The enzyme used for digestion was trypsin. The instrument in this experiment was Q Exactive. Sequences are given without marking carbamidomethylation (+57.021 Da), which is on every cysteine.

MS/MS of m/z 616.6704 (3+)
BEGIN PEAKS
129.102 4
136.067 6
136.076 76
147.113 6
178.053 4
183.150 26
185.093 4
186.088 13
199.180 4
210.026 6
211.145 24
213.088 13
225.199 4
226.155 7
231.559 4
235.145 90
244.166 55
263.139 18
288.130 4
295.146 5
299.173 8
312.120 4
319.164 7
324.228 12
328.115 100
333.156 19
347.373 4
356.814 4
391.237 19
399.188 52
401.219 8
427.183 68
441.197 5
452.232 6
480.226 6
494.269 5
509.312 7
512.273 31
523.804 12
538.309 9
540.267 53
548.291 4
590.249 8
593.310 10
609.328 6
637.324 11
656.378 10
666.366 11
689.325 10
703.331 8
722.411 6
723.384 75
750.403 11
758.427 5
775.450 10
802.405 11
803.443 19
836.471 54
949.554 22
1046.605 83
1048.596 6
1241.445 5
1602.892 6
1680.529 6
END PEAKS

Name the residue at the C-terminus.
Lysine (K).

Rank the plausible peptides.
* YVPDDVLPLIGQFFPK (confidence 0.99)

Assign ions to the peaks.
y1-H2O = 129.102 | Imm-Y = 136.076 | y1 = 147.113 | internal LP-CO = 183.150 | internal PD-CO = 185.093 | internal GQ = 186.088 | internal LP = 211.145 | internal PD = 213.088 | y2-H2O = 226.155 | a2 = 235.145 | y2 = 244.166 | b2 = 263.139 | internal FF = 295.146 | internal IGQ = 299.173 | internal LPL = 324.228 | internal PDD = 328.115 | internal GQF = 333.156 | y3 = 391.237 | internal VPDD = 427.183 | internal GQFF = 480.226 | internal PLIGQ = 509.312 | y9^2 = 523.804 | y4 = 538.309 | internal PDDVL = 540.267 | b5 = 590.249 | internal PDDVLP = 637.324 | internal PLIGQF = 656.378 | y5 = 666.366 | b6 = 689.325 | y6 = 723.384 | b7 = 802.405 | y7 = 836.471 | y8 = 949.554 | y9 = 1046.605

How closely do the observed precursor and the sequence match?
+1.3 ppm, based on a calculated m/z of 616.6696.

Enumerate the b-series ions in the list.
b2, b5, b6 and b7.